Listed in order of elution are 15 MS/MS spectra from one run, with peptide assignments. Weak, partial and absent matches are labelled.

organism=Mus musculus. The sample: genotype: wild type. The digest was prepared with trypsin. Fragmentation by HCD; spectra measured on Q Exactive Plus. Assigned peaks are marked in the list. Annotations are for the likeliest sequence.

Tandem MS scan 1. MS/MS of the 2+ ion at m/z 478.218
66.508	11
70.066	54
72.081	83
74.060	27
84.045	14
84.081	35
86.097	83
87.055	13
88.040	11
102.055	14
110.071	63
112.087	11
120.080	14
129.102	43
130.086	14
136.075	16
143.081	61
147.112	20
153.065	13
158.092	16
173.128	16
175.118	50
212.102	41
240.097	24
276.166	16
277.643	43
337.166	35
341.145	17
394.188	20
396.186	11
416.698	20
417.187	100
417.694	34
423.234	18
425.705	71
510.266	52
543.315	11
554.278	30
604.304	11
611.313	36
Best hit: unidentified
Measured neutral mass: 954.421 Da

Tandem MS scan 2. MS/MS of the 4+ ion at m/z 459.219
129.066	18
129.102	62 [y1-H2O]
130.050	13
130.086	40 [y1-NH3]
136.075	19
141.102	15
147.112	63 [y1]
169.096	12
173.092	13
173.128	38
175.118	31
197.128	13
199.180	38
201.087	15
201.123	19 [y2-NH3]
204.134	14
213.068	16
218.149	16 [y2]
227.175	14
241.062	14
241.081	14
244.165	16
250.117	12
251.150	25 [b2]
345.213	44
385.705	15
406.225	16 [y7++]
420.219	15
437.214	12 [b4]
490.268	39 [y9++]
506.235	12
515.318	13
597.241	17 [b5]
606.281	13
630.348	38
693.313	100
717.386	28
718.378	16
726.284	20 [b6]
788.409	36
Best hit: IHEGC[Carbamidomethyl]EEPATH[Carbamidomethyl]NALAK
Confidence: 70%
Alternative assignments: anything else (30%)
Measured neutral mass: 1832.847 Da

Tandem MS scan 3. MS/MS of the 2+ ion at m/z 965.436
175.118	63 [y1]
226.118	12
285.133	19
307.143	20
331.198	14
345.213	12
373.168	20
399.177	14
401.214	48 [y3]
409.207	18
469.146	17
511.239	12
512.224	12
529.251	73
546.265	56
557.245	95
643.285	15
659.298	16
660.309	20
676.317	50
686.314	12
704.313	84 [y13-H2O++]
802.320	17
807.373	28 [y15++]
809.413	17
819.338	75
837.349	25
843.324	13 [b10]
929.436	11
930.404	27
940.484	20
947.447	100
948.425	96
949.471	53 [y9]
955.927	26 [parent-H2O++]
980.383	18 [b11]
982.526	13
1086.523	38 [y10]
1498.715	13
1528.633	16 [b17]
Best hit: GGSGGSTDSHHGGASYIPER with an M+1 precursor
Confidence: 85%
Alternative assignments: anything else (15%)
Modifications: none
Species: Mus musculus
Measured neutral mass: 1928.857 Da (M+1 peak)

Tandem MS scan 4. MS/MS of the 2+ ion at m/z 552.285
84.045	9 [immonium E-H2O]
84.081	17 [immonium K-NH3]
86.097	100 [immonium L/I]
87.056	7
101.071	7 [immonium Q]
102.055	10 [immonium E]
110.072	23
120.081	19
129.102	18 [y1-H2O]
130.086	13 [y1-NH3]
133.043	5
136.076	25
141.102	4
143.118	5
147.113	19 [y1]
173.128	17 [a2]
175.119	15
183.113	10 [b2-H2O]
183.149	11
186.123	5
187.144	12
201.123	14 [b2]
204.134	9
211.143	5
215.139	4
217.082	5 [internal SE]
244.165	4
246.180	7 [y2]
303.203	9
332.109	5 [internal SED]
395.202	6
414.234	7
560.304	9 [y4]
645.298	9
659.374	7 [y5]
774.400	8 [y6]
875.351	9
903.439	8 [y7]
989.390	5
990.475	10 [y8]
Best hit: LSEDVE[Carbamidomethyl]QVK
Confidence: 45%
Alternative assignments: anything else (55%)
Measured neutral mass: 1102.555 Da

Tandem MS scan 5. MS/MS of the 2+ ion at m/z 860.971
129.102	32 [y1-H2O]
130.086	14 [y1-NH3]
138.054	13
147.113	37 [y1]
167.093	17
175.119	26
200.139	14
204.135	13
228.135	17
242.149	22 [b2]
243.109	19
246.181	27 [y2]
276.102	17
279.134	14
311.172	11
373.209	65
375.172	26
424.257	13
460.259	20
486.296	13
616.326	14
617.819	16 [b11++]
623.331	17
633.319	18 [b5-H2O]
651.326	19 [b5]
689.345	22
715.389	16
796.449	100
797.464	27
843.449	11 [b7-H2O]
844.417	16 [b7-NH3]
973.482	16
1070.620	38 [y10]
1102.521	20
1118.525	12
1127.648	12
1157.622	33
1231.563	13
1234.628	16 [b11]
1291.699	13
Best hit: LQQSH[Carbamidomethyl]PLSASQIQVK
Confidence: 35%
Alternative assignments: anything else (65%)
Measured neutral mass: 1719.927 Da

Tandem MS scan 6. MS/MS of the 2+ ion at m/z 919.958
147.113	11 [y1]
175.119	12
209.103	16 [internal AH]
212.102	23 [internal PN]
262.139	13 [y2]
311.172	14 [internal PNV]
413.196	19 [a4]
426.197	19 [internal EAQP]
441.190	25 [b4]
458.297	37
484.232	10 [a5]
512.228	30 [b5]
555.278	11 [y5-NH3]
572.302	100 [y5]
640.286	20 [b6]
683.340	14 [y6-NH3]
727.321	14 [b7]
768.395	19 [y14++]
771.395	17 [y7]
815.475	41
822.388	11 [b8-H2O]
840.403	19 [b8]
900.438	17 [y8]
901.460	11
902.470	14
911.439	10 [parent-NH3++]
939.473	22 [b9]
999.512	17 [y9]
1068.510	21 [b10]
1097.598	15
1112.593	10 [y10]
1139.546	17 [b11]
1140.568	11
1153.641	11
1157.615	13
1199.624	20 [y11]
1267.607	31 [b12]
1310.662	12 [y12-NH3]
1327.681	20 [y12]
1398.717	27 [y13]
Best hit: TMAHAQSLVEAQPNVDK
Confidence: 99%
Alternative assignments: none in contention
Modifications: none
Species: Mus musculus
Measured neutral mass: 1837.901 Da
Cleavage: one end was not made by the enzyme

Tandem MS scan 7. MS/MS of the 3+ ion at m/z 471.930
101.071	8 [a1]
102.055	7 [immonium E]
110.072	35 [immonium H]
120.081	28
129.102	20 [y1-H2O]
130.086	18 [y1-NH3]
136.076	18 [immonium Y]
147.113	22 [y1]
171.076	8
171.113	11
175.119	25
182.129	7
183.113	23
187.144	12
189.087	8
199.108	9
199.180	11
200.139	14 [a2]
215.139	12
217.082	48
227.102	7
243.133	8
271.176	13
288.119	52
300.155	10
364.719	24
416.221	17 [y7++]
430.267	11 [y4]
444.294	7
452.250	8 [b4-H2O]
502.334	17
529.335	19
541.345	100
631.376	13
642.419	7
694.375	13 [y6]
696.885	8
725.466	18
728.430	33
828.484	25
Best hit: QVLEIHYTPSVK
Confidence: 90%
Alternative assignments: none in contention
Modifications: none
Species: Mus musculus
Measured neutral mass: 1412.768 Da
Cleavage: one end was not made by the enzyme

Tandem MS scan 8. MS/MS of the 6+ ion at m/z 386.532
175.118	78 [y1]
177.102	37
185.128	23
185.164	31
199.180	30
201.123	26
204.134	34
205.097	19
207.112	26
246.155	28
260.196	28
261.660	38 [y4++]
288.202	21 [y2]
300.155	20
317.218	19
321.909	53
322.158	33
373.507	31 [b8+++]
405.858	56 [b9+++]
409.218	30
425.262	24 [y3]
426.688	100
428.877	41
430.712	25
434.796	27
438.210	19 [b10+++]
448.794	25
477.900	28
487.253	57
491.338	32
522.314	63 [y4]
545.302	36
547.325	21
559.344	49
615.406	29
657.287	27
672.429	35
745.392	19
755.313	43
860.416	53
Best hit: SRH[Carbamidomethyl]EEHERPPFVAYPHLR
Confidence: 15%
Alternative assignments: SRHEEH[Carbamidomethyl]ERPPFVAYPHLR (15%); anything else (70%)
Too few site-determining ions to place the modification firmly.
Measured neutral mass: 2313.148 Da

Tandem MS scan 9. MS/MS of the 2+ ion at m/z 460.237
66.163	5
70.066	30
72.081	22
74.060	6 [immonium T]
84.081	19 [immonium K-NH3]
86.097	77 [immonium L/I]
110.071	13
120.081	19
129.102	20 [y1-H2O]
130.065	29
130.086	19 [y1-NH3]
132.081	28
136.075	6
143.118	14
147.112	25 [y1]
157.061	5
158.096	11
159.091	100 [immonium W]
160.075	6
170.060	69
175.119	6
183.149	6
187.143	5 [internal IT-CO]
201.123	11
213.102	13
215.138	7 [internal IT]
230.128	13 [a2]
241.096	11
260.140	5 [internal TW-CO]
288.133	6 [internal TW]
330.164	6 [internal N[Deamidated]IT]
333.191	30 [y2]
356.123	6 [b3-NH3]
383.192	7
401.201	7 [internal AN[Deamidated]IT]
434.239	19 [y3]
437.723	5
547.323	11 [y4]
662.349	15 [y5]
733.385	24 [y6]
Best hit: WAN[Deamidated]ITWK
Confidence: 99%
Alternative assignments: none in contention
Modifications: deamidation on N3
Species: Mus musculus
Measured neutral mass: 918.459 Da

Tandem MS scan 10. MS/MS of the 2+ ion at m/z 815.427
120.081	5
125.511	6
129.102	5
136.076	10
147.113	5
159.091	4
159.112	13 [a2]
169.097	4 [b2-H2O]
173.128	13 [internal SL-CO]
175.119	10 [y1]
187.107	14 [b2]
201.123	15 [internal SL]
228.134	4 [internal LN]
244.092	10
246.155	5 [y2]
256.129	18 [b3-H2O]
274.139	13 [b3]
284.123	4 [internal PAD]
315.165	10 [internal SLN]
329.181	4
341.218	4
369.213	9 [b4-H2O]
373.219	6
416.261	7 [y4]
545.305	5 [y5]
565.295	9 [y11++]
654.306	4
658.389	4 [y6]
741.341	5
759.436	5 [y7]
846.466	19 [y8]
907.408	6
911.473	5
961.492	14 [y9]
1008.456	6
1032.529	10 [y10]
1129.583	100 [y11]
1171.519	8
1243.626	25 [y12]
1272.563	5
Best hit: SVSLNPADSTLEAVAR
Confidence: 99%
Alternative assignments: none in contention
Modifications: none
Species: Mus musculus
Measured neutral mass: 1628.839 Da
Cleavage: one end was not made by the enzyme

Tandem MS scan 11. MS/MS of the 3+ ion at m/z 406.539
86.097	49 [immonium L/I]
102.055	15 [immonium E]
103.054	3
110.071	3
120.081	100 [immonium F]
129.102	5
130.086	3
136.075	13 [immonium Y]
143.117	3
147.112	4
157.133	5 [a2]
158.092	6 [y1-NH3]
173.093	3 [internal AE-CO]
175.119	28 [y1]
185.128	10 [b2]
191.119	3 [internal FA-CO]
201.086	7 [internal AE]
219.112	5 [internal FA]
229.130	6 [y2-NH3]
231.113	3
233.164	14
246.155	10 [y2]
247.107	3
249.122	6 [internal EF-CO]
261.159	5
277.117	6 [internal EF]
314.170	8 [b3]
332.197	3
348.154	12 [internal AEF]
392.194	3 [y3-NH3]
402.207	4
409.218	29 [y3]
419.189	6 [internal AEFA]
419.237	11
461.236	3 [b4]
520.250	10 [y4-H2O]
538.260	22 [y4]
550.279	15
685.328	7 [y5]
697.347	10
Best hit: IAEFAFEYAR with an M+1 precursor
Confidence: 99%
Alternative assignments: none in contention
Modifications: none
Species: Mus musculus
Measured neutral mass: 1216.595 Da (M+1 peak)

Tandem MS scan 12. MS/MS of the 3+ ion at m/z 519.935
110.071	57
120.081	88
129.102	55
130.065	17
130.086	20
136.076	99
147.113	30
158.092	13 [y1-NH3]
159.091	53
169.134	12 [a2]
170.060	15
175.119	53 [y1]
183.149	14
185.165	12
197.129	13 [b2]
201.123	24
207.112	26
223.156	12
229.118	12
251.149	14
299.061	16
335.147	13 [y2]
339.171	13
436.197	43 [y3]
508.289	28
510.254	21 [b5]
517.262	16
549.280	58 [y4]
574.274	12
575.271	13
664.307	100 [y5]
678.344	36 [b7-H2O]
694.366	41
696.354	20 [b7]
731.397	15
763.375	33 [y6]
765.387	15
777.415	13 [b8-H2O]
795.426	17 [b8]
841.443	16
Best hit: VPTPN[Deamidated]VSVVDLTC[Carbamidomethyl]R
Confidence: 95%
Alternative assignments: none in contention
Modifications: deamidation on N5 and carbamidomethylation on C13
Measured neutral mass: 1556.783 Da

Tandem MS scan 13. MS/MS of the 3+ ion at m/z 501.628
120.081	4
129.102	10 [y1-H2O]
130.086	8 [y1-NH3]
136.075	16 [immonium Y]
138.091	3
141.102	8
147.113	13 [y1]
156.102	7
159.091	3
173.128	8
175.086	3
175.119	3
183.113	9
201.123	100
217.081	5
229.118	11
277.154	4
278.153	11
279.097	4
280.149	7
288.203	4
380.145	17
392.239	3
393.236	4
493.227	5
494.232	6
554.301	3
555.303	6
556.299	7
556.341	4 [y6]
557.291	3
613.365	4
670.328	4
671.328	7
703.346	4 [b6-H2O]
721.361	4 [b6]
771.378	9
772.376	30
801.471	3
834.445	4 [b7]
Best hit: RYNSLSILPAALGK
Confidence: 70%
Alternative assignments: anything else (30%)
Measured neutral mass: 1501.862 Da

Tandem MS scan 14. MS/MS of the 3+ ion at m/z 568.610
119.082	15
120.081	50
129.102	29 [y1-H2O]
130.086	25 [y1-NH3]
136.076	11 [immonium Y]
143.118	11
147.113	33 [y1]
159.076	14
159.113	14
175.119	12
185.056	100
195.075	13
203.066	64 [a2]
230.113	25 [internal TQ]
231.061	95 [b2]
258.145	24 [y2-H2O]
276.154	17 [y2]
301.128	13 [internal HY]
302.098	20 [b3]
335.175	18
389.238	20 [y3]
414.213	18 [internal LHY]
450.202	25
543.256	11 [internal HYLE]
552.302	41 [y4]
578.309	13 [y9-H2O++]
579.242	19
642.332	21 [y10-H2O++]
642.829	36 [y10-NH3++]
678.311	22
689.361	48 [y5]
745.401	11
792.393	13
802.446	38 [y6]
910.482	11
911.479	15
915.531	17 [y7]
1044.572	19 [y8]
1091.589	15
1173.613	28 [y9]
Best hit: DN[Deamidated]ATQEEILHYLEK
Confidence: 90%
Alternative assignments: none in contention
Modifications: deamidation on N2
Species: Mus musculus
Measured neutral mass: 1702.808 Da

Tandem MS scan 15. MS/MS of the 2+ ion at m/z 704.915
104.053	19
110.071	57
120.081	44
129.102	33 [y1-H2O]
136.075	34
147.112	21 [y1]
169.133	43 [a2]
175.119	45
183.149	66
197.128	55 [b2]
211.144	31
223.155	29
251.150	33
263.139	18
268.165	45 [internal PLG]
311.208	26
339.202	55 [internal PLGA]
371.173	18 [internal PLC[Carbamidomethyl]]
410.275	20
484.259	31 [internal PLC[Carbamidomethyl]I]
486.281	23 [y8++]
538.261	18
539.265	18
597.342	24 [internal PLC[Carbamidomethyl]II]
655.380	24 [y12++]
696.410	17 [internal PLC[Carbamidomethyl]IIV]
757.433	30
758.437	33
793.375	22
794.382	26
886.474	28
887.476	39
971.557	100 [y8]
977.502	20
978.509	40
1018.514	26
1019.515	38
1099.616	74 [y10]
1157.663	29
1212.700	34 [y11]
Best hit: VPLGAPLC[Carbamidomethyl]IIVEK
Confidence: 90%
Alternative assignments: none in contention
Modifications: carbamidomethylation on C8
Species: Mus musculus
Measured neutral mass: 1407.815 Da
Cleavage: one end was not made by the enzyme